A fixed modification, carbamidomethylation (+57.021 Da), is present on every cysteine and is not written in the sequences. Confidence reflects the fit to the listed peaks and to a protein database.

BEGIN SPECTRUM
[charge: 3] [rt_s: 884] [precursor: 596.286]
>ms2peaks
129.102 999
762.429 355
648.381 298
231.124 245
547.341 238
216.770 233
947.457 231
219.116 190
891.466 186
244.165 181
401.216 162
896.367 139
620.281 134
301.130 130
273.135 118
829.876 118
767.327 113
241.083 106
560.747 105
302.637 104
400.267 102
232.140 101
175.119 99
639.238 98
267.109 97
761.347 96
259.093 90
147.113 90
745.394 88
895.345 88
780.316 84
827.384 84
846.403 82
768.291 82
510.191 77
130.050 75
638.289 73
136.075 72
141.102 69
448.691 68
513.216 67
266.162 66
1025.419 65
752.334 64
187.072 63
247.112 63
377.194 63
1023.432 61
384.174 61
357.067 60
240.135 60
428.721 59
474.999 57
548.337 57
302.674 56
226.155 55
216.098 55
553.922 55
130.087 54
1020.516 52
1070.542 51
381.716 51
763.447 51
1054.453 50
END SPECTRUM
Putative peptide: KHEGGEEEENTFRPK
Est. probability: 99%
Modified residues: none
Elemental formula: C75H115N23O28
Calculated mass: 1785.8282 Da
Bond coverage: 11 of 14
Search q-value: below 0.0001
Observed mass: 1785.836 Da
Stretches of unproven order: E3-E6
Assignments:
129.102	y1-H2O
130.087	y1-NH3
147.113	y1
226.155	y2-H2O
244.165	y2
266.162	b2
377.194	b3-H2O
381.716	y6++
384.174	b7++
400.267	y3
448.691	b8++
513.216	b9++
547.341	y4
620.281	b6-H2O
638.289	b6
648.381	y5
745.394	y6-NH3
752.334	y13-H2O++
761.347	y13++
762.429	y6
767.327	b7
829.876	y14++
891.466	y7
896.367	b8
1020.516	y8
1025.419	b9

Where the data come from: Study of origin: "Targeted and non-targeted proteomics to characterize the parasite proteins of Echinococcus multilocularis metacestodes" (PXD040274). Taxon: Echinococcus multilocularis. The sample: material: metacestode vesicle tissue; method: nanoLC C18, Q Exactive, data-dependent label-free. Enzymatic digestion was performed using trypsin. MS/MS fragmentation: HCD.